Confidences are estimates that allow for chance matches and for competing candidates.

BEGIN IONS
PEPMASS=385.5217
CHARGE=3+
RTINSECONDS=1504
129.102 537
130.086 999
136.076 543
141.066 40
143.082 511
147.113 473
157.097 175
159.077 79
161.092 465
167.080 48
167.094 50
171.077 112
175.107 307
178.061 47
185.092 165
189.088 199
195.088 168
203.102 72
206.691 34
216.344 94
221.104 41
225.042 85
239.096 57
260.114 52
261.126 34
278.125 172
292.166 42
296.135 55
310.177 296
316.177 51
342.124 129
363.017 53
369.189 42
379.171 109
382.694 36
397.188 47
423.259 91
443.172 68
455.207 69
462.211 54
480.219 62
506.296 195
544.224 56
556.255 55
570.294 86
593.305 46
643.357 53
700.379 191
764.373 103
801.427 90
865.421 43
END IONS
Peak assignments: 129.102 (y1-H2O), 130.086 (y1-NH3), 136.076 (Y immonium), 141.066 (TG-H2O internal), 147.113 (y1), 159.077 (TG internal), 161.092 (a2), 167.094 (GH-CO internal), 171.077 (b2-H2O), 175.107 (TT-CO internal), 185.092 (TT-H2O internal), 189.088 (b2), 195.088 (GH internal), 203.102 (TT internal), 261.126 (M[Oxidation]I internal), 278.125 (TGH-H2O internal), 292.166 (y2-H2O), 296.135 (TGH internal), 310.177 (y2), 342.124 (GHM[Oxidation] internal), 382.694 (y6²⁺), 423.259 (y3), 443.172 (TGHM[Oxidation] internal), 455.207 (GHM[Oxidation]I internal), 506.296 (y4-CH4SO), 570.294 (y4), 643.357 (y5-CH4SO), 700.379 (y6-CH4SO), 764.373 (y6), 801.427 (y7-CH4SO), 865.421 (y7)
Interpretation: STTTGHM[Oxidation]IYK (confidence 99%)
Chemical formula: C49H79N13O17S | Mass error: -0.4 ppm | Intensity explained: 78% | Bond coverage: 7 of 9 | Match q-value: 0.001 | Measured neutral mass: 1153.543 Da | Stretches of unproven order: S1-T2, G5-H6

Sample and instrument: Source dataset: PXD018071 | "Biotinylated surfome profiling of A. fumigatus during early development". Origin (species): Aspergillus fumigatus CEA10. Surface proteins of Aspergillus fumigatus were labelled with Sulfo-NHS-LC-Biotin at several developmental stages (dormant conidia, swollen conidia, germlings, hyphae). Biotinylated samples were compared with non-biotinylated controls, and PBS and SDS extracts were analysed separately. Sample conditions: strain: CEA10; extract: SDS buffer extract. Proteins were digested with trypsin. Instrument: Q Exactive HF.